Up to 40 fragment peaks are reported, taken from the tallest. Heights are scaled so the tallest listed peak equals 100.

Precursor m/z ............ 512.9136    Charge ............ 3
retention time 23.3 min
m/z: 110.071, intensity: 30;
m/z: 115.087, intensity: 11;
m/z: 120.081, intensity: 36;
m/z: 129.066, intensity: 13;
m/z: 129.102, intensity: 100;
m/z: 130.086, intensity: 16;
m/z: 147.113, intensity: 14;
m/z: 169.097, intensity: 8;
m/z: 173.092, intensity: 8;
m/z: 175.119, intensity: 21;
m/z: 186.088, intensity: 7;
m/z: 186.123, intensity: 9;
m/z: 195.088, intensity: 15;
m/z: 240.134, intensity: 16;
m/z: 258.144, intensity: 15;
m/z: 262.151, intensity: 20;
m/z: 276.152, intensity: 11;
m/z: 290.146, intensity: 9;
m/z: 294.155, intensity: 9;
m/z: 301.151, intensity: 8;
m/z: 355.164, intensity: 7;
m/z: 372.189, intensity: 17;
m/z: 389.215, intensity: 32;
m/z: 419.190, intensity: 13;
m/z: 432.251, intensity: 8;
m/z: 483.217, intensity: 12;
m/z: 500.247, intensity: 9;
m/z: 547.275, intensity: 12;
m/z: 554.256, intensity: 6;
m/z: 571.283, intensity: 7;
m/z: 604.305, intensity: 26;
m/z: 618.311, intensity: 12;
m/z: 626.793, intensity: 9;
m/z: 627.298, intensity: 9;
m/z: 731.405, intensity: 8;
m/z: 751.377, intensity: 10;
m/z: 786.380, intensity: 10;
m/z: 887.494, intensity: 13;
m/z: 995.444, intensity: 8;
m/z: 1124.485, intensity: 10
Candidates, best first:
* GAGVKEDEFGKEDR [99%]
Theoretical neutral mass: 1535.7216 Da
Error: -1.7 ppm
Intensity explained: 28%
Bond coverage: 10 of 13
Observed mass: 1535.719 Da
Order taken from the database: G1-A2, D7-E8, G10-K11
Marked peaks:
m/z: 110.071, intensity: 30, annotation: ?;
m/z: 115.087, intensity: 11, annotation: ?;
m/z: 120.081, intensity: 36, annotation: F immonium;
m/z: 129.066, intensity: 13, annotation: b2;
m/z: 129.102, intensity: 100, annotation: ?;
m/z: 130.086, intensity: 16, annotation: ?;
m/z: 147.113, intensity: 14, annotation: ?;
m/z: 169.097, intensity: 8, annotation: ?;
m/z: 173.092, intensity: 8, annotation: ?;
m/z: 175.119, intensity: 21, annotation: y1;
m/z: 186.088, intensity: 7, annotation: b3;
m/z: 186.123, intensity: 9, annotation: ?;
m/z: 195.088, intensity: 15, annotation: ?;
m/z: 240.134, intensity: 16, annotation: ?;
m/z: 258.144, intensity: 15, annotation: ?;
m/z: 262.151, intensity: 20, annotation: ?;
m/z: 276.152, intensity: 11, annotation: ?;
m/z: 290.146, intensity: 9, annotation: y2;
m/z: 294.155, intensity: 9, annotation: ?;
m/z: 301.151, intensity: 8, annotation: ?;
m/z: 355.164, intensity: 7, annotation: ?;
m/z: 372.189, intensity: 17, annotation: ?;
m/z: 389.215, intensity: 32, annotation: ?;
m/z: 419.190, intensity: 13, annotation: y3;
m/z: 432.251, intensity: 8, annotation: ?;
m/z: 483.217, intensity: 12, annotation: ?;
m/z: 500.247, intensity: 9, annotation: ?;
m/z: 547.275, intensity: 12, annotation: ?;
m/z: 554.256, intensity: 6, annotation: ?;
m/z: 571.283, intensity: 7, annotation: ?;
m/z: 604.305, intensity: 26, annotation: y5;
m/z: 618.311, intensity: 12, annotation: ?;
m/z: 626.793, intensity: 9, annotation: y10(2+);
m/z: 627.298, intensity: 9, annotation: y10(2+)+i;
m/z: 731.405, intensity: 8, annotation: ?;
m/z: 751.377, intensity: 10, annotation: y6;
m/z: 786.380, intensity: 10, annotation: ?;
m/z: 887.494, intensity: 13, annotation: ?;
m/z: 995.444, intensity: 8, annotation: y8;
m/z: 1124.485, intensity: 10, annotation: y9

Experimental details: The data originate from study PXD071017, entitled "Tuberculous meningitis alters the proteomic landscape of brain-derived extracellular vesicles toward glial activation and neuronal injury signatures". Sample: Oryctolagus cuniculus. Experimental condition: material: brain-derived extracellular vesicles. Protease used: trypsin. Acquisition was done on Orbitrap Exploris 240.